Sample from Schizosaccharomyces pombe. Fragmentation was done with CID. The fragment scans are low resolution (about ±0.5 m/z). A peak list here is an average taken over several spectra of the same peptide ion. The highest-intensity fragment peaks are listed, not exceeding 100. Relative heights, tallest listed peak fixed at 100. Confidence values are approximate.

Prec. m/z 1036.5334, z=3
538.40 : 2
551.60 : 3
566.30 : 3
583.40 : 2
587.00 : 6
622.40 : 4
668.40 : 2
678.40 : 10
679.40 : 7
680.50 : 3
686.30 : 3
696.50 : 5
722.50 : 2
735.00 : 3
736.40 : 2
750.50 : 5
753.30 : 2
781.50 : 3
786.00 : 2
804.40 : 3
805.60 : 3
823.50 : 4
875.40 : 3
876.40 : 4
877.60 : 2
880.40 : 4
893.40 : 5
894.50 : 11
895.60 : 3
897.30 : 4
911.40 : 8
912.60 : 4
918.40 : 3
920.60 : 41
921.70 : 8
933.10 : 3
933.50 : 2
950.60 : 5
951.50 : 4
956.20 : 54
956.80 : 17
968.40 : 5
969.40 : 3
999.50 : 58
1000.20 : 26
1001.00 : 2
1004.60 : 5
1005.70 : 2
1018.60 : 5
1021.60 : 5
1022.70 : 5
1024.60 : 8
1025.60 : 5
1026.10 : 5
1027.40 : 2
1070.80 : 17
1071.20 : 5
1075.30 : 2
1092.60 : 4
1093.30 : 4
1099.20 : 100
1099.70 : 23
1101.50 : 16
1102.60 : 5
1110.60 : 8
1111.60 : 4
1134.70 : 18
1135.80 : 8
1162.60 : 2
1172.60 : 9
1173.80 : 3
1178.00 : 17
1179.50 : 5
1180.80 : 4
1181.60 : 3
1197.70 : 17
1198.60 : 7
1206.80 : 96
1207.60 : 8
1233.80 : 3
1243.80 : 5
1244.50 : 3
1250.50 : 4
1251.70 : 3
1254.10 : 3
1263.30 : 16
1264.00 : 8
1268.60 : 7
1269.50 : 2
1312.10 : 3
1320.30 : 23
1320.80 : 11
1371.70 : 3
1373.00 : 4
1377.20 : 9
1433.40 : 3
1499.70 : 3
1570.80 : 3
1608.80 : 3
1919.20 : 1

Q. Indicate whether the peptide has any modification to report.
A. None to report.

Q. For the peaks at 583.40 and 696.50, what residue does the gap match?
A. A difference of 113.10 is observed; it matches leucine or isoleucine (L/I), residue mass 113.08.

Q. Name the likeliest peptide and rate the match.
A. ELLLNIGSAGAASAPTAAGAGAAAPAEAAEEEKK
Conf.: 99%

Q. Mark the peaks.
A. 804.40 = y7+; 933.50 = y8+; 1101.50 = y10+; 1172.60 = y11+; 1371.70 = y14+; 686.30 = y14++; 1499.70 = y16+; 1570.80 = y17+; 920.60 = y20++; 956.20 = y21++; 999.50 = y22++; 1070.80 = y24++; 1099.20 = y25++; 1134.70 = y26++; 1178.00 = y27++; 1206.80 = y28++; 1263.30 = y29++; 1320.30 = y30++; 1433.40 = y32++; 583.40 = b5+; 696.50 = b6+; 1110.60 = b12+; 1268.60 = b14+; 1608.80 = b18+; 933.10 = b22++; 566.30 = b5-NH3+; 678.40 = b6-H2O+; 736.40 = b7-NH3+; 823.50 = b8-NH3+; 894.50 = b9-NH3+; 950.60 = b10-H2O+; 1021.60 = b11-H2O+; 1092.60 = b12-H2O+; 911.40 = b9+ or y20-H2O++; 1197.70 = b13+ or y28-H2O++; 895.60 = b9-NH3+ 13C; 1102.60 = y10+ 13C; 1111.60 = b12+ 13C; 1269.50 = b14+ 13C

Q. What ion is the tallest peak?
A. m/z 1099.20 is identified as y25++, representing the last 25 residues (GAASAPTAAGAGAAAPAEAAEEEKK), charge 2+.

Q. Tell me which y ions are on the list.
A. y7, y8, y10, y11, y14, y16, y17, y20, y21, y22, y24, y25, y26, y27, y28, y29, y30 and y32.

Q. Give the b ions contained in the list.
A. b5, b6, b12, b14, b18 and b22.

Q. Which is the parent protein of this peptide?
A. Large ribosomal subunit protein P1C (rpp103, Q9UU78), residues 57 to 90.